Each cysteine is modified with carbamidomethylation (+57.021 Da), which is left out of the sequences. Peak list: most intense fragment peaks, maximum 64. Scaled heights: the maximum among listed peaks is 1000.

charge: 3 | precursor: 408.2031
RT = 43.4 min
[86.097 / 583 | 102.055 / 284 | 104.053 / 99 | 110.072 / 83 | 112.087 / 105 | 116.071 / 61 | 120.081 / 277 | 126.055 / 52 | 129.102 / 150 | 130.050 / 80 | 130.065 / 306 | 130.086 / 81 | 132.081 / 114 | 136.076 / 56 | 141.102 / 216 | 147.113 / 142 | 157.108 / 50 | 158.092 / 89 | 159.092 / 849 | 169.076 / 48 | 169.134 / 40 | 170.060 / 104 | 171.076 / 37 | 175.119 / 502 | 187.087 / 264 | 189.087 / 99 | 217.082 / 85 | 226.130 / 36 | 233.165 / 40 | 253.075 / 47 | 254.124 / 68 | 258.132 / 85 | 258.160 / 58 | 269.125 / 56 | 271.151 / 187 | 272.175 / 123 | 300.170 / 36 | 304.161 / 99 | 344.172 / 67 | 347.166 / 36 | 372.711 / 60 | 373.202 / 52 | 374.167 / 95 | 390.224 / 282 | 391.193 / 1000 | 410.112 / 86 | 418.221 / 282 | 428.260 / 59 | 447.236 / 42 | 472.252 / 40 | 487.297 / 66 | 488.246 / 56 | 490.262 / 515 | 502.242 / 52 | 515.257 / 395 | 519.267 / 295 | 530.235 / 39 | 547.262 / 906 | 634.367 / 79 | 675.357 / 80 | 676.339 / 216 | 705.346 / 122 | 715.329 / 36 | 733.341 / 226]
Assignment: RNFEWVSER, 0.99
Chemical formula: C54H79N17O16; Mass error: -1.3 ppm; Species: Dicentrarchus labrax; Observed mass: 1221.587 Da
Annotated peaks: 102.055 Imm-E, 112.087 Imm-R-17, 120.081 Imm-F, 157.108 y1-18, 158.092 y1-17, 159.092 Imm-W, 175.119 y1, 189.087 internal SE-28, 217.082 internal SE, 254.124 b2-17, 271.151 b2, 304.161 y2, 374.167 y3-17, 390.224 a3, 391.193 y3, 418.221 b3, 472.252 y4-18, 490.262 y4, 519.267 a4, 530.235 b4-17, 547.262 b4, 676.339 y5, 705.346 a5, 715.329 b5-18, 733.341 b5

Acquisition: The sample was prepared from Dicentrarchus labrax. Recorded for this sample: material: liver; time: 85 days of feeding. Digestion: trypsin. The spectra were recorded on Q Exactive.